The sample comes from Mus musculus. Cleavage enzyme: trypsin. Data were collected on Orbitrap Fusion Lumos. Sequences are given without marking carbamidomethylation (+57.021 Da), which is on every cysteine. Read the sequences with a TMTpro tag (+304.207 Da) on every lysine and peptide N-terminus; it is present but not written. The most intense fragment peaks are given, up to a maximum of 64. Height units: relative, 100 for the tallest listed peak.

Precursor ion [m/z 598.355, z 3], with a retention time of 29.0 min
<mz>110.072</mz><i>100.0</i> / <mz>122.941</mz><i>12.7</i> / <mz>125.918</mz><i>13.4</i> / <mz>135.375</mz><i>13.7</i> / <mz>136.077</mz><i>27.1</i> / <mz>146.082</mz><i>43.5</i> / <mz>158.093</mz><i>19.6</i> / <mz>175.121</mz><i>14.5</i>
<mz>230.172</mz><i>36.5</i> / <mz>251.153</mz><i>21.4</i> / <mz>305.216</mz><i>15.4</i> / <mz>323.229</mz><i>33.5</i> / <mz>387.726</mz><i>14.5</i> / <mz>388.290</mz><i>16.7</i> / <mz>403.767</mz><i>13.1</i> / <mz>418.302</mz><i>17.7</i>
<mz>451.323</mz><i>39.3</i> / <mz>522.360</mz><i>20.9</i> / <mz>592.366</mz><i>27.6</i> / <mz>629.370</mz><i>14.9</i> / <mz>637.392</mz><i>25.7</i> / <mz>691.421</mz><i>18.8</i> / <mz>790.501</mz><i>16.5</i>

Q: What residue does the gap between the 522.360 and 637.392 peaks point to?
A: Spacing 115.032 -> aspartate (D), residue mass 115.027.

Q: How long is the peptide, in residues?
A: 11 residues.

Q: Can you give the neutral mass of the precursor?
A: It comes to 1792.043 Da, via (m/z − 1.00728) × 3.

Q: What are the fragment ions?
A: 110.072 (imm(H)), 305.216 (cleaved tag), 387.726 (y_4++), 418.302 (b_1), 451.323 (y_1), 522.360 (y_2), 592.366 (b_3), 637.392 (y_3), 790.501 (b_5)

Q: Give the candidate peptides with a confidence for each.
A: LSSVVTQHDAK
Match probability: 0.99
Other contenders: none

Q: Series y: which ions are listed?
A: y1, y2, y3 and y4.